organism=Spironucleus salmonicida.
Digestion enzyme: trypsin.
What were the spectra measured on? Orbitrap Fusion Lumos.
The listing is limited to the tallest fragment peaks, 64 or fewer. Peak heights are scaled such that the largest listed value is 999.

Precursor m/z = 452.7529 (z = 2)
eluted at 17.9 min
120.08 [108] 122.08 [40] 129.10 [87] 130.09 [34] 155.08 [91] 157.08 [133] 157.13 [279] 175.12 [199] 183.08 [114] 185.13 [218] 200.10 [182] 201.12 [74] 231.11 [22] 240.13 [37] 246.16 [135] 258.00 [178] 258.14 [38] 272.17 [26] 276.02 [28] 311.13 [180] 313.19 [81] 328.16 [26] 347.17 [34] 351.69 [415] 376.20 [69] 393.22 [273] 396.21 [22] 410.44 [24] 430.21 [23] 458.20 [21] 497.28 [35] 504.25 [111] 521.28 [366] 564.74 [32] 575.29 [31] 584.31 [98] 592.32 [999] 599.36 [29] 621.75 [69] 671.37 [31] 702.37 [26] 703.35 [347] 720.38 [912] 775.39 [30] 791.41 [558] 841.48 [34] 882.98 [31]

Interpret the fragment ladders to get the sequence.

The precursor sits at m/z 452.7529 with charge 2+, so the neutral mass is 903.491 Da.

y series, reading in from the C-terminus, initial value water plus a proton (19.018):
y1 175.12: +156.10 = R
y2 246.16: +71.04 = A
y3 393.22: +147.06 = F
y4 521.28: +128.06 = Q
y5 592.32: +71.04 = A
y6 720.38: +128.06 = Q
y7 791.41: +71.03 = A
From the end of the y ladder to the whole peptide (MH+): 113.09 = L/I

The b-ion series, read from the N-terminus, with a start of 1.007 (one proton):
b2 185.13: +184.12 = a gap, perhaps A + L/I
b3 313.19: +128.06 = Q

The peptide LAQAQFAR is the match, with a theoretical mass of 903.493 Da. The mass differences alone cannot distinguish L from I.

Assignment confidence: 0.99
Annotation: y5 at 592.32, y6 at 720.38, y7 at 791.41, y4 at 521.28, y6-NH3 at 703.35, a2 at 157.13, y3 at 393.22, b2 at 185.13, y1 at 175.12, int AQ at 200.10, y2 at 246.16, y4-NH3 at 504.25, imm F at 120.08, b3 at 313.19, y3-NH3 at 376.20, int AQF at 347.17, y5-NH3 at 575.29, int QAQ at 328.16, y7++ at 396.21